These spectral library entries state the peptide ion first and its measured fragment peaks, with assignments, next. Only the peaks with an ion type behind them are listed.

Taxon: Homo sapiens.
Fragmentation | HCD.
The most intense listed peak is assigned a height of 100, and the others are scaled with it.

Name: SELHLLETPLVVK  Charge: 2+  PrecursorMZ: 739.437
110.072	98	Imm-H
129.102	56	y1-H2O
130.086	35	y1-NH3
147.113	72	y1
183.149	41	int(PL-CO)
211.144	31	int(PL)
217.082	38	b2
223.156	20	int(LH-CO)
246.181	79	y2
251.150	46	int(LH)
310.212	14	int(PLV)
345.248	24	y3
364.234	17	int(LHL)
439.230	43	a4
467.225	85	b4
501.766	18	b9-H2O²⁺
510.771	11	b9²⁺
552.313	26	a5
555.385	42	y5
574.856	71	y10²⁺
580.309	66	b5
631.401	20	y11²⁺
693.393	33	b6
785.477	39	y7
822.443	30	b7
898.562	100	y8
905.472	31	b8-H2O
923.484	48	b8
1011.648	82	y9
1133.619	51	b10
1148.703	21	y10
1232.695	28	b11
Conf.: very strong